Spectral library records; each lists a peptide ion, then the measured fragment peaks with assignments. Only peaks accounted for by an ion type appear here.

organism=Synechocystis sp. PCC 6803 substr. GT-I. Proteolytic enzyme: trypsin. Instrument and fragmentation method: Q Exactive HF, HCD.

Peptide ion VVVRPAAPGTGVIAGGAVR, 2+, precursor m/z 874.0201
157.11 4 y1-H2O
171.11 3 int(AV)
171.15 12 a2
175.12 49 y1
199.14 16 b2
240.13 3 int(PAA)
256.18 3 y2-H2O
257.16 6 y2-NH3
274.19 3 y2
285.15 3 int(GGAV)
298.21 3 b3
328.20 3 y3-NH3
426.32 3 a4
437.29 4 b4-NH3
442.24 4 y5-NH3
454.31 61 b4
503.29 3 b11++
647.37 5 y15++
676.42 6 b7-NH3
693.44 14 b7
701.91 4 b16++
716.91 4 y16-NH3++
799.47 3 y9
865.01 24 parent-H2O++
865.51 30 parent-NH3++
1037.58 4 y12-NH3
1054.60 39 y12
1104.65 6 b12
1217.73 6 b13
1288.77 6 b14
1293.73 100 y15
1345.80 4 b15
1544.93 10 a18
1572.92 16 b18
Conf.: 99%

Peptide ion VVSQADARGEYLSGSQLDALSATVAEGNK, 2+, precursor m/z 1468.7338
261.16 13 y2
318.18 48 y3
429.21 9 y4-H2O
447.22 34 y4
501.23 9 y5-NH3
518.26 84 y5
600.30 7 b6
617.32 25 y6
718.37 44 y7
789.41 22 y8
827.44 15 b8
876.44 64 y9
974.47 12 b19++
989.53 20 y10
1013.50 21 b10
1060.56 81 y11
1151.57 8 b23-H2O++
1160.58 11 b23++
1169.09 68 y23++
1175.59 19 y12
1261.65 4 a12
1262.13 7 y25++
1288.67 12 y13
1289.65 42 b12
1369.67 20 y27++
1376.68 26 b13
1433.70 11 b14
1459.73 60 parent-H2O++
1520.74 11 b15
1560.78 14 y16
1647.83 17 y17
1648.79 28 b16
1733.89 8 a17
1760.91 7 y18
1761.88 29 b17
1876.90 100 b18
1947.94 27 b19
2033.03 9 a20
2061.03 49 b20
2110.04 9 y21
2130.06 7 b21-H2O
2148.07 16 b21
2191.11 6 a22
2219.09 29 b22
2320.15 17 b23
2391.21 10 a24
2419.22 36 b24
2490.24 15 b25
2619.30 24 b26
Conf.: 99%

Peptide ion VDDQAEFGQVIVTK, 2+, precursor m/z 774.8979
120.08 14 imm F
129.10 13 y1-H2O
130.09 8 y1-NH3
147.11 25 y1
187.11 17 a2
200.10 7 int(QA)
201.09 6 int(AE)
215.10 42 b2
230.15 7 y2-H2O
231.06 13 int(DD)
244.09 43 int(DQ)
248.16 65 y2
285.16 9 int(GQV)
312.12 8 b3-H2O
315.13 16 int(DQA)
329.15 12 int(QAE)
330.13 30 b3
333.16 10 int(FGQ)
347.23 58 y3
359.12 31 int(DDQ)
398.24 9 int(GQVI)
430.16 30 int(DDQA)
432.22 9 int(FGQV)
444.17 6 int(DQAE)
458.19 19 b4
460.31 43 y4
511.21 7 b5-H2O
512.20 8 b5-NH3
529.23 22 b5
559.38 20 y5
601.33 10 y11-H2O++
640.26 6 b6-H2O
658.27 10 b6
687.44 9 y6
744.46 80 y7
891.53 100 y8
990.42 10 b9
1002.56 10 y9-H2O
1020.57 90 y9
1089.48 8 b10
1091.61 80 y10
1219.67 6 y11
1334.70 11 y12
1449.73 7 y13
Conf.: 99%